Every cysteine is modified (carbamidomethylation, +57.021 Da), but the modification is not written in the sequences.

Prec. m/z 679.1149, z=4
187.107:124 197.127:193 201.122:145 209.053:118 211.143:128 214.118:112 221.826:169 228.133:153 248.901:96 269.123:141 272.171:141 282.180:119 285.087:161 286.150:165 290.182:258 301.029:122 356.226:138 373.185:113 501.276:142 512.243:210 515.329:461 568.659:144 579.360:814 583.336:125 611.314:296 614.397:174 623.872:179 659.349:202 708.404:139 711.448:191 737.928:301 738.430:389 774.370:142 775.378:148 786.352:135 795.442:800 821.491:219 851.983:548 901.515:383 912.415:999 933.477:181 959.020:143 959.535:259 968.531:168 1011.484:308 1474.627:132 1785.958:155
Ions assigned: 912.415 b7 | 795.442 y13++ | 851.983 y14++ | 515.329 y4 | 738.430 y12++ isotope | 901.515 y15++ | 1011.484 b8 | 737.928 y12++ | 611.314 b5 | 959.535 y8-H2O | 512.243 b4 | 197.127 int. PV | 711.448 y6 | 933.477 b15++ | 623.872 y10++ | 614.397 y5 | 286.150 b2 | 228.133 int. LN | 959.020 y16++ | 269.123 b2-NH3 | 356.226 y6++
Proposed sequence: ERPEVWDVLDEVIREHPVLLNR - 0.99
Chemical formula: C121H193N35O36
Error: -1.6 ppm
Bonds covered: 13 of 21
Protein match: DNA-directed RNA polymerase subunit beta' (rpoC, A0A0K2G9J9)
Position in protein: 405-426
Neutral mass: 2712.430 Da

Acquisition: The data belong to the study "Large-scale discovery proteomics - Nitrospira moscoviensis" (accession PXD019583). Sampled organism(s): Nitrospira moscoviensis. Sample details: run type: fraction series; strain: M-1; genome: NZ_CP011801.1; material: cells; medium: NOB mineral salts medium with nitrite; setting: membrane bioreactor, steady state; extract: soluble protein fraction, high pH reversed-phase fractionated; fraction: high pH fraction 7. Digestion protease: trypsin. Run on Q Exactive.